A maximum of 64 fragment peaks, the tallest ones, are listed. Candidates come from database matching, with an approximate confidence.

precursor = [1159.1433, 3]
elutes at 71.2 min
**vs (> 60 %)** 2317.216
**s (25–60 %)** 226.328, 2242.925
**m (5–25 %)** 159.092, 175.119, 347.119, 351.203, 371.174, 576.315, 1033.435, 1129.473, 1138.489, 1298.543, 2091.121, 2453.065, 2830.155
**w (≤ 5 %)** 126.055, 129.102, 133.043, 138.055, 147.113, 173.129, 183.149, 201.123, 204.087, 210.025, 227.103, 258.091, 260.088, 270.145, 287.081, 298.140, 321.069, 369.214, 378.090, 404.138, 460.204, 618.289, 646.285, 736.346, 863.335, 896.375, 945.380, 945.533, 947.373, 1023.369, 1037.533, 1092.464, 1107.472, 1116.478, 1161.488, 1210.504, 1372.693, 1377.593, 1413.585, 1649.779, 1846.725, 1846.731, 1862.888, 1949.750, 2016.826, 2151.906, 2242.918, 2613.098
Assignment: LSSGDWGC[Carbamidomethyl]C[Carbamidomethyl]PIPEAVC[Carbamidomethyl]C[Carbamidomethyl]LDHQHC[Carbamidomethyl]C[Carbamidomethyl]PQGFK - near certain, 99%
Chemical formula: C144H215N43O46S6 | Calculated mass: 3474.4131 Da | Share of listed intensity explained: 43% | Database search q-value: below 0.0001 | Taxon: Rattus norvegicus | Precursor neutral mass: 3474.408 Da | Order taken from the database: L1-S2, S3-D5, G7-C8, P10-I11, P12-E13, A14-V15, P25-Q26, G27-F28
Fragment ions: y1 = 147.113; y3 = 351.203; y5 = 576.315; y6 = 736.346; y7 = 896.375; y8 = 1033.435; y9 = 1161.488; y10 = 1298.543; y11 = 1413.585; y14 = 1846.725; y16 = 2016.826; y18 = 2242.925; y20 = 2453.065; y21 = 2613.098; y23 = 2830.155; b2 = 201.123; b5 = 460.204; b6 = 646.285; b8 = 863.335; b9 = 1023.369; b17 = 1949.750; y1-H2O = 129.102; b3-H2O = 270.145; a2 = 173.129; a6 = 618.289; SGD internal = 260.088; PEA internal = 298.140; SSGD internal = 347.119; C[Carbamidomethyl]PI internal = 371.174; GC[Carbamidomethyl]C[Carbamidomethyl] internal = 378.090; WGC[Carbamidomethyl] internal = 404.138; imm. C(cam) = 133.043; imm. W = 159.092

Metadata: Sample source (organism): Rattus norvegicus. Conditions of this sample: strain: Brown Norway; material: visual cortex; treatment: orchiectomy. Cleaved with trypsin. Acquisition was done on Orbitrap Exploris 480.